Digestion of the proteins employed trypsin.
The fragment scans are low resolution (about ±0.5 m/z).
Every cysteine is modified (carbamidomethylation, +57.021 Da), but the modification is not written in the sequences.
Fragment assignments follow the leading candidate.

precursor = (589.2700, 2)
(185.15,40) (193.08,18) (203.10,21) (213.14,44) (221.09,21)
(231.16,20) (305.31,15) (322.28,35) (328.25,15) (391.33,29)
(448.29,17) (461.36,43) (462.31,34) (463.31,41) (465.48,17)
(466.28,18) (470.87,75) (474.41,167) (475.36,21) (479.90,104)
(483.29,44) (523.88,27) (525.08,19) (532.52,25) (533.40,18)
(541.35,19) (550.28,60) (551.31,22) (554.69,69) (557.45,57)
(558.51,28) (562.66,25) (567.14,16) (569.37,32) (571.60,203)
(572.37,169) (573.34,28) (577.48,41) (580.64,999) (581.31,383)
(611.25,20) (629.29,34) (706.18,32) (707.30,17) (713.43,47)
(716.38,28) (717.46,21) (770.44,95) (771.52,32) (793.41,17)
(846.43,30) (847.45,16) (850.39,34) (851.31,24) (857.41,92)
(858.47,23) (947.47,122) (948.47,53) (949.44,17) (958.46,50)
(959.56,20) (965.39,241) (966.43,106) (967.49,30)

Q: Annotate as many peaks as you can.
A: 706.18 y6, 850.39 y8, 965.39 y9, 483.29 y9^2, 213.14 b2, 716.38 b7, 947.47 y9-H2O, 474.41 y9-H2O^2, 569.37 b6-H2O, 185.15 a2, 580.64 p-H2O^2, 707.30 y6 isotope, 851.31 y8 isotope, 966.43 y9 isotope

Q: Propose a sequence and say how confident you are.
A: LVDGSDETEGR
Confidence: firm

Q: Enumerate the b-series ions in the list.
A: b2 and b7.

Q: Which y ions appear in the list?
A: y6, y8 and y9.

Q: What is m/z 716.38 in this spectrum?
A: The ion b7 accounts for m/z 716.38: the first 7 residues (LVDGSDE), charge 1+.

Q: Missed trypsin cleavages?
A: None.